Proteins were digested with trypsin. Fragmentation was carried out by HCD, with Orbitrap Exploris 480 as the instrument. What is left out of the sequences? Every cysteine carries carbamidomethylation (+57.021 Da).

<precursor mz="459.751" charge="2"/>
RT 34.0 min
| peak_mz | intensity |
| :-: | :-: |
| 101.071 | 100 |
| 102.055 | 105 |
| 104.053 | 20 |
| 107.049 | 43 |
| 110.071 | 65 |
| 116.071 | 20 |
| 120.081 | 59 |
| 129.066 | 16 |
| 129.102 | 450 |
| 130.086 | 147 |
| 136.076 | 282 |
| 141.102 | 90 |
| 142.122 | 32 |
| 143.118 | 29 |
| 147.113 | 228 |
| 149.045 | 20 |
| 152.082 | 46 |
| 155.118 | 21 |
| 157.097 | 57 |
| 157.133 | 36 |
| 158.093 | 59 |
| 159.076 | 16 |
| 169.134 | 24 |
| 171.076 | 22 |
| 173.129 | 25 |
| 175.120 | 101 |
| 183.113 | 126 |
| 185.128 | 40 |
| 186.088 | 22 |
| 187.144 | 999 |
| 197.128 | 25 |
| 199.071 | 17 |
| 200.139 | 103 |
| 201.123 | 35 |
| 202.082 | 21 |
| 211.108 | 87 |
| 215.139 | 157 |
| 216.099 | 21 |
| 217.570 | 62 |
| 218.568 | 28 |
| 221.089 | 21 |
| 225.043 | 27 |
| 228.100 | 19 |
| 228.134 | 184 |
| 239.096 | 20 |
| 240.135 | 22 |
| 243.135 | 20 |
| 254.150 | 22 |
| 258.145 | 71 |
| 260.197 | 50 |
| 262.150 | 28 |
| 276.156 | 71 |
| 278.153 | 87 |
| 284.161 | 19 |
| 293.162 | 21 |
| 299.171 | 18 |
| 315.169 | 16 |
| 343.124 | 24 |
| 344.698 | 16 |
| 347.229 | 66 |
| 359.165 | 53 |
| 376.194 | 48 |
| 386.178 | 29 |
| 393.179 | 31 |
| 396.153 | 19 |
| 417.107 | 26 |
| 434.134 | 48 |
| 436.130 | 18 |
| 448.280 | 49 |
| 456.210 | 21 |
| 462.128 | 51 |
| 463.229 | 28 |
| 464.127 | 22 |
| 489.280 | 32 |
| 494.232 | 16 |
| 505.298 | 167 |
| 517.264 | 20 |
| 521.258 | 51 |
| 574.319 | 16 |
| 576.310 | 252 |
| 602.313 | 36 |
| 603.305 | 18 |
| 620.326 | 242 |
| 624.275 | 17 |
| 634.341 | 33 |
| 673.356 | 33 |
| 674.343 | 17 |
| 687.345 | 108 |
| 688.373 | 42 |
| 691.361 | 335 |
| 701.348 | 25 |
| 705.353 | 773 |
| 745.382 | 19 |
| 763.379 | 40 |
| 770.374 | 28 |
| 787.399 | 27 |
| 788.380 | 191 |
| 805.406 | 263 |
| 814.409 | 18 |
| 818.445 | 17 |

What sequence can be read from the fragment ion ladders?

The precursor at m/z 459.751, charge 2+, has a neutral mass of 917.487 Da.

The y series is read from the C-terminus and starts from water plus a proton (19.018):
y1 147.113: +128.095 = K
y2 260.197: +113.084 = L/I
y3 347.229: +87.032 = S
y4 448.280: +101.051 = T
y5 505.298: +57.018 = G
y6 620.326: +115.028 = tentatively D
y7 691.361: +71.035 = A
y8 805.406: +114.045 = N
From the final y ion to the whole peptide (MH+): 113.09 = L/I

Series: b; read from: N-terminus; start: a proton (1.007):
b2 228.134: +227.127 = a gap (could be A + R, or L/I + N, or Q + V, in either order)
b3 299.171: +71.037 = A

The steps fix LNA<gap 115.028>GTSLK, where a mass stands for residues that they leave open. L = Leu or Ile.

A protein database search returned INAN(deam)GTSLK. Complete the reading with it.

N(deam) accounts for the 115.028 gap (calc. 115.027).
Calculated mass 917.482 Da; observed 917.487 Da.

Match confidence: 90%
Peak identities:
129.102: y1-H2O
130.086: y1-NH3
147.113: y1
200.139: a2
211.108: b2-NH3
228.134: b2
260.197: y2
299.171: b3
347.229: y3
448.280: y4
505.298: y5
602.313: y6-H2O
603.305: y6-NH3
620.326: y6
673.356: y7-H2O
674.343: y7-NH3
691.361: y7
787.399: y8-H2O
788.380: y8-NH3
805.406: y8